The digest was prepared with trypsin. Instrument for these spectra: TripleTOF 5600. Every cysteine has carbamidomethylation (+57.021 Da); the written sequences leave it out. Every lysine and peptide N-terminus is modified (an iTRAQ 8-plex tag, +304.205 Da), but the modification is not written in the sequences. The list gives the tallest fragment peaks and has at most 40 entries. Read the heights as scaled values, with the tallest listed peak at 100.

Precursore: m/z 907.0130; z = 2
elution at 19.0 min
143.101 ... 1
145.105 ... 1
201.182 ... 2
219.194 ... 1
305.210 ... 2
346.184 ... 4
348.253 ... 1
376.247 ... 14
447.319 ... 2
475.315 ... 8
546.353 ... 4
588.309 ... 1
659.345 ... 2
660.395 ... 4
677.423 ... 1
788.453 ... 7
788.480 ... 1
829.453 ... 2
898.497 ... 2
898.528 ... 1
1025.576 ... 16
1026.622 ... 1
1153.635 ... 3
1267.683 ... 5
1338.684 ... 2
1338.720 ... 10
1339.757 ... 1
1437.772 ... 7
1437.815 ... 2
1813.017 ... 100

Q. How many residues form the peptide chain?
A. 16 residues in total.

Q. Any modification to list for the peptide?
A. None.

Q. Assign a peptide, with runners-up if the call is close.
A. AVANQPVAVAIEGGGR
Certainty: 99%

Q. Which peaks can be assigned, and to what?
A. 1813.02: p | 1025.58: y11 | 376.25: b1 | 1338.72: y14 | 475.32: b2 | 1437.77: y15 | 788.45: b5 | 1267.68: y13 | 546.35: b3 | 346.18: y4 | 660.40: b4 | 1153.64: y12 | 898.50: p-NH3^2 | 447.32: a2 | 659.35: y7 | 829.45: y9 | 305.21: intact tag | 348.25: a1 | 588.31: y6

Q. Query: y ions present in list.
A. y4, y6, y7, y9, y11, y12, y13, y14 and y15.

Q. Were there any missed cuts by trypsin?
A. No site was missed.